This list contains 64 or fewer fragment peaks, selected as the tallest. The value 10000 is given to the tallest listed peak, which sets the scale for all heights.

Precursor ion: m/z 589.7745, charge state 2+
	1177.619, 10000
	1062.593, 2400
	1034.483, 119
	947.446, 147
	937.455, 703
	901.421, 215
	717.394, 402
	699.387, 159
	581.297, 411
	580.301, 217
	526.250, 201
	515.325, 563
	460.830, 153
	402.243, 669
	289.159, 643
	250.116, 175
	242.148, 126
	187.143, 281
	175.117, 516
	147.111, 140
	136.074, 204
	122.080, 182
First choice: GSSDDW(+15.99)LIGGR - 90%
Mods: oxidation on W6
Formula: C49H75N15O19
Mass error: -1.6 ppm
Bonds covered: 7 of 10
Precursor neutral mass: 1177.534 Da
Ions assigned:
y1	175.117
y3	289.159
y4	402.243
y5	515.325
y6	717.394
y8	947.446
y9	1034.483

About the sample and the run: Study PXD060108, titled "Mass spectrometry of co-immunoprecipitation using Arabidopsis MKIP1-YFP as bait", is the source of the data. The sample was taken from Arabidopsis thaliana. Co-immunoprecipitation with anti-YFP beads coupled to shotgun proteomics was used to identify proteins bound to the plastid protein MKIP1 in Arabidopsis lines expressing MKIP1-YFP, with untransformed wild-type (Col-0) plants as controls. Three independent experiments with multiple replicate plants were analysed separately. Conditions of this sample: strain: Col-0; extract: anti-YFP co-immunoprecipitate. The proteins were cleaved with trypsin. Measured on Q Exactive. Charge deconvolution was applied to those fragments whose charge was readable.